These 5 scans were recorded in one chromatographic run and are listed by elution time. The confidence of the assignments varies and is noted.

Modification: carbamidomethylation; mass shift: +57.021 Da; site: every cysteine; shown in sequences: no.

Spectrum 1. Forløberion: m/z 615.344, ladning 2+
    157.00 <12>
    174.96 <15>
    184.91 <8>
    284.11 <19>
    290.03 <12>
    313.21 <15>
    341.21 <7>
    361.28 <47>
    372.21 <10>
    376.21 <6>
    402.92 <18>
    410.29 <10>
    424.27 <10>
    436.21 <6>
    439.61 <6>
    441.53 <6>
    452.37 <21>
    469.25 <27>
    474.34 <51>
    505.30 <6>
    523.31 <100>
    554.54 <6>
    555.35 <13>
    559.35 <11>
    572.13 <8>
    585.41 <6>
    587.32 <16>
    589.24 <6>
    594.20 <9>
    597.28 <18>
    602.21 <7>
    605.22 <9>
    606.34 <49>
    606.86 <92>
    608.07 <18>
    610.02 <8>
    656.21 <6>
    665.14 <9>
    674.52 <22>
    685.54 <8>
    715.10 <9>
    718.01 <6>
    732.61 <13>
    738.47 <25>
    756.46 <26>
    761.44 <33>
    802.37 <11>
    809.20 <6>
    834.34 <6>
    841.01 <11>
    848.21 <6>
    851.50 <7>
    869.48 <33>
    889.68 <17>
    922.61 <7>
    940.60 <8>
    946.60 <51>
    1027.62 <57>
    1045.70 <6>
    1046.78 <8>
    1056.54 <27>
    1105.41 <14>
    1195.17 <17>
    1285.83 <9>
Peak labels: {"523.31": "y10++", "946.60": "y9+", "474.34": "y4+", "606.34": "p-H2O++", "361.28": "y3+", "761.44": "y7+", "869.48": "b9+", "469.25": "b5+", "756.46": "b8+", "738.47": "b8-H2O+", "674.52": "y6+", "452.37": "b5-NH3+", "284.11": "b3+", "889.68": "y8+", "587.32": "y5+", "174.96": "y1+", "313.21": "a4+", "157.00": "a2+ or y1-H2O+", "290.03": "y2+", "940.60": "b10+", "184.91": "b2+", "922.61": "b10-H2O+", "851.50": "b9-H2O+", "341.21": "b4+", "656.21": "y6-H2O+", "1045.70": "y10+", "436.21": "y8-H2O++"}
Call: IAVGQSSIIADR [very strong]
PTMs: none
Monoisotopic mass: 1228.6776 Da

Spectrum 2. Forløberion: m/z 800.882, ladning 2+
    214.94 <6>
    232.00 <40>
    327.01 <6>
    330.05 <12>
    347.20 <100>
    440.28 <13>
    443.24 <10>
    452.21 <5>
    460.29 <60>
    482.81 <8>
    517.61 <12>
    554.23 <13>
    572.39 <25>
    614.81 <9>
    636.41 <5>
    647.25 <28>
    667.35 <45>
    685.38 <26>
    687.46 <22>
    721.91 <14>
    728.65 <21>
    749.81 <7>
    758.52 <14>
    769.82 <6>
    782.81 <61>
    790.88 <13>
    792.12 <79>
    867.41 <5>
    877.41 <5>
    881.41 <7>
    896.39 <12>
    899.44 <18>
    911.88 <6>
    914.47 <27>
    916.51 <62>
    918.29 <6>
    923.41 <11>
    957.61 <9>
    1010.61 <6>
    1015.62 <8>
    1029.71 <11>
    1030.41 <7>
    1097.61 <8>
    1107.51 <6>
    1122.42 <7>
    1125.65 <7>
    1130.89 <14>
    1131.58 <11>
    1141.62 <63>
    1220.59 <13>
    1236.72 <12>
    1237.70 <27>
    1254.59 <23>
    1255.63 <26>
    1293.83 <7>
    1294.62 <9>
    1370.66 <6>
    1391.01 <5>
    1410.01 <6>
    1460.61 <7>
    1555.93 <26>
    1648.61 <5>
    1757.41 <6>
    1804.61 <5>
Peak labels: {"347.20": "y3+", "792.12": "p-H2O++", "1141.62": "b10+", "916.51": "y8+", "460.29": "y4+", "667.35": "b6-H2O+", "647.25": "y11++", "1237.70": "b11-NH3+", "914.47": "b8+", "685.38": "b6+", "572.39": "b5+", "1254.59": "b11+", "687.46": "y6+", "899.44": "y8-NH3+", "554.23": "b5-H2O+", "896.39": "b8-H2O+", "1236.72": "b11-H2O+", "1029.71": "y9+", "443.24": "a4+ or y4-NH3+", "1293.83": "y11+", "1010.61": "b9-H2O+"}
Call: GSYYTLNDNIIN[Deamidated]GR [very strong]
PTMs: deamidation on N12
Monoisotopic mass: 1599.7529 Da

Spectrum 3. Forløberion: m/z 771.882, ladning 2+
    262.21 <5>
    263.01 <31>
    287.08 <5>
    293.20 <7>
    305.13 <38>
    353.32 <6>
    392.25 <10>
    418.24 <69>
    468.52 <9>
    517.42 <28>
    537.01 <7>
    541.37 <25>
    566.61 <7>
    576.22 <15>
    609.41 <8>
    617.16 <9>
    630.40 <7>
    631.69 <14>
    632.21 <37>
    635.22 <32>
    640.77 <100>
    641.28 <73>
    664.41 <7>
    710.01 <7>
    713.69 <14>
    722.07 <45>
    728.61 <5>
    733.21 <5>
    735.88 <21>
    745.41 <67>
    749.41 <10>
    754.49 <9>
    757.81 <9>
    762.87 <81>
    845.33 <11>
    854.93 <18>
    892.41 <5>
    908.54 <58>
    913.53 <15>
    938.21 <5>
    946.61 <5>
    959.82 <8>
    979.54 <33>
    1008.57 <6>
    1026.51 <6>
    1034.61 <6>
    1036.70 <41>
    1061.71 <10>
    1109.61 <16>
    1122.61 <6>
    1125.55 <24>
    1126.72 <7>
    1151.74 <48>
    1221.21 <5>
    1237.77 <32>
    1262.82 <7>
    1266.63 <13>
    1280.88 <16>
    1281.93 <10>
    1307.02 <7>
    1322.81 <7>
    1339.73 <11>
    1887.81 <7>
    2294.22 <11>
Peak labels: {"640.77": "y12++", "762.87": "p-H2O++", "418.24": "y4+", "745.41": "y7+", "908.54": "y8+", "1151.74": "y11+", "1036.70": "y10+", "305.13": "y3+", "979.54": "y9+", "635.22": "b6+", "263.01": "b2+", "517.42": "y5+", "1125.55": "b10+", "1280.88": "y12+", "576.22": "y11++", "913.53": "b8+", "1339.73": "b12+", "1281.93": "y12+ isotope", "392.25": "b3+", "617.16": "b6-H2O+", "1126.72": "b10+ isotope", "630.40": "y6+", "1322.81": "b12-NH3+", "1262.82": "y12-H2O+", "1008.57": "b9-H2O+", "1026.51": "b9+", "287.08": "y3-H2O+", "728.61": "y7-NH3+"}
Call: VYEN[Deamidated]GAYDLVITGK [very strong]
PTMs: deamidation on N4
Monoisotopic mass: 1541.7613 Da

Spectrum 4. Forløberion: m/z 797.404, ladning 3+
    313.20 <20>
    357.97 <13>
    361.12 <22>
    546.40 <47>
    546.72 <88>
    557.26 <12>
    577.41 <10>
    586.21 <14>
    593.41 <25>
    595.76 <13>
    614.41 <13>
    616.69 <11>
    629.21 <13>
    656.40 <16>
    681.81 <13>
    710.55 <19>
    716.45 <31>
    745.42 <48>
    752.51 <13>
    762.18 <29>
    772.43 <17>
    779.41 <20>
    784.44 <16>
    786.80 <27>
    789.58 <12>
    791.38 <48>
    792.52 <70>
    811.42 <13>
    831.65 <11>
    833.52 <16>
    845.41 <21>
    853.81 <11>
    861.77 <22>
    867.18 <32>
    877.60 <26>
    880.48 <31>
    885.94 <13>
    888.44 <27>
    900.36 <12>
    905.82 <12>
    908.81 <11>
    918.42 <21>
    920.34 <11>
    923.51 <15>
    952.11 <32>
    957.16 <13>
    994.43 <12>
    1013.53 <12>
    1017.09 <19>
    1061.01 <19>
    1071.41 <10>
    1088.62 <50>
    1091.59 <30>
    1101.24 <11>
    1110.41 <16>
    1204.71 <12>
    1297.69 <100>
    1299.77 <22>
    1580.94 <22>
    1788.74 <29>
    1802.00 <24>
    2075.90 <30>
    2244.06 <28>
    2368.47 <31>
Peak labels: {"546.72": "y10++", "1088.62": "y20++", "791.38": "p-H2O+++", "745.42": "y14++", "867.18": "y16++", "716.45": "y13++", "1091.59": "y10+", "888.44": "b16++", "593.41": "b11++", "313.20": "b3+", "656.40": "b6+", "752.51": "b7-NH3+", "614.41": "y6+", "557.26": "y5+ or b5+", "994.43": "y9+", "900.36": "b8+", "1204.71": "y11+"}
Call: NVVDEVIMGQ[Deamidated]VLPCGYGQNPAK picked at isotope +1 [weak] / NVVDEVIMGQVLPCGYGQNPAK picked at isotope +2 [very weak]
The extra dalton could be deamidation or an isotope peak.

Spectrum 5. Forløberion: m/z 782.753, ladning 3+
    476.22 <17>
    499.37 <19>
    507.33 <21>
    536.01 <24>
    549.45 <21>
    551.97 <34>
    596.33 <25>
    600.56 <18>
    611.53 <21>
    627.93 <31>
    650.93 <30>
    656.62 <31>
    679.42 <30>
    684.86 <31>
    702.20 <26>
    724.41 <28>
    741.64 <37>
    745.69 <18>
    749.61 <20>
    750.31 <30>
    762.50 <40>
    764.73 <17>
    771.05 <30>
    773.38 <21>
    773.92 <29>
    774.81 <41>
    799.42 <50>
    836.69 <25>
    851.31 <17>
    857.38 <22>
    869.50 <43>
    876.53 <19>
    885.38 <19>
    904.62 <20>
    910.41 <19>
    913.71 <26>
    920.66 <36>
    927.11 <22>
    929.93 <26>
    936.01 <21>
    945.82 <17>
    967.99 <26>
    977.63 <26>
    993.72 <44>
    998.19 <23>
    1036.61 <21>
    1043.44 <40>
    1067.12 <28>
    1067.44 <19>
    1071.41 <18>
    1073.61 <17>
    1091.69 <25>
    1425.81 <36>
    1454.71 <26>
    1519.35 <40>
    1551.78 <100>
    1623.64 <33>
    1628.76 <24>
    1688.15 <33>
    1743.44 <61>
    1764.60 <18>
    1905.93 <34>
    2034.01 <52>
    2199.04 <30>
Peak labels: {"1043.44": "b20++", "741.64": "b15++", "920.66": "y8+", "1425.81": "y13+ or b14+", "684.86": "b13++", "750.31": "y6+", "2199.04": "b21+", "977.63": "y9+", "929.93": "b18++"}
Call: AEEGLGHLIMFGLGGIYVEVLK picked at isotope +1 [moderate]

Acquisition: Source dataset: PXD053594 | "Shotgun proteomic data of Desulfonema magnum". organism=Desulfonema magnum str. Montpellier. The study asks how the sulfate-reducing Desulfobacteraceae family achieves its broad substrate range, using proteogenomics of six representative species grown on many substrates. This dataset holds shotgun proteomes of Desulfonema magnum cells grown with different single organic substrates (aliphatic acids and aromatic compounds), one run per substrate here. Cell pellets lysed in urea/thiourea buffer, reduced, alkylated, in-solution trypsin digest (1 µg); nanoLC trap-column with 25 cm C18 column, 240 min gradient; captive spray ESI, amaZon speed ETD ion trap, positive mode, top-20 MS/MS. Experimental condition: material: cells; medium: 4-hydroxybenzoate; extract: whole-cell lysate, in-solution tryptic digest (shotgun). The peptides result from digestion with trypsin. The instrument used was Bruker Daltonics amaZon series. Fragment tolerance: 0.5 m/z.